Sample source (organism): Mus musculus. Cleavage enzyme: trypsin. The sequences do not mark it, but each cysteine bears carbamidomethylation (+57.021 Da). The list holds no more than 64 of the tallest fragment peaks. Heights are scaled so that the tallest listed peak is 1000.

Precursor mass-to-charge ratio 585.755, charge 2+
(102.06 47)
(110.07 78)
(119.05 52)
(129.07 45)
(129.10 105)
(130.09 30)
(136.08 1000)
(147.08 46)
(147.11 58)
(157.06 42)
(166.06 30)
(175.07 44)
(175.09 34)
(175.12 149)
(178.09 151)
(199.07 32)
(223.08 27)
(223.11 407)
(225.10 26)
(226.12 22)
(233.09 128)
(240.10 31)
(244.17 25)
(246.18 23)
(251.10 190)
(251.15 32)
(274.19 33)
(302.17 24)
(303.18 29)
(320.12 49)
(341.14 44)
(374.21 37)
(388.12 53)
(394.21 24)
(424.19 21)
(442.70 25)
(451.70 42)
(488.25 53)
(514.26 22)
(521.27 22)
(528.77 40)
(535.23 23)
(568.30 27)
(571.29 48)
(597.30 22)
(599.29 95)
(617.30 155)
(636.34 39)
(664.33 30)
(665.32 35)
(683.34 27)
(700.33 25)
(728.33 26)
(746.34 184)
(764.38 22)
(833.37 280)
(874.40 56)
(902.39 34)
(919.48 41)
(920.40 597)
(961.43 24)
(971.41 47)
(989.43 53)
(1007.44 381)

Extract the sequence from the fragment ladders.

Precursor neutral mass is 1169.495 Da (m/z 585.755, charge state 2+).

y series | from C-terminus | start H2O + H+ (19.018):
y1 175.12: +156.10 = R
y2 303.18: +128.06 = Q
y3 374.21: +71.03 = A
y4 488.25: +114.04 = N
y5 617.30: +129.05 = possibly E
y6 746.34: +129.04 = E
y7 833.37: +87.03 = S
y8 920.40: +87.03 = S
y9 1007.44: +87.04 = S
From the final y ion to the full peptide (MH+): 163.06 = Y

That gives YSSSE[129.05]NAQR; these steps do not settle the rest.

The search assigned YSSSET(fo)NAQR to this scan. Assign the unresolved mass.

129.05 Da is T(fo), whose residues add up to 129.043.
Peptide mass: 1169.495 Da (calculated).

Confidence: very likely, 90%
Peak identities: 175.12 (y1) | 303.18 (y2) | 374.21 (y3) | 488.25 (y4) | 617.30 (y5) | 746.34 (y6) | 833.37 (y7) | 920.40 (y8) | 1007.44 (y9) | 251.10 (b2) | 599.29 (y5-H2O) | 728.33 (y6-H2O) | 902.39 (y8-H2O) | 451.70 (y8-H2O++) | 989.43 (y9-H2O) | 233.09 (b2-H2O) | 320.12 (b3-H2O) | 223.11 (a2) | 147.08 (int SS-CO) | 157.06 (int SS-H2O) | 175.07 (int SS) | 102.06 (imm(E)) | 136.08 (imm(Y))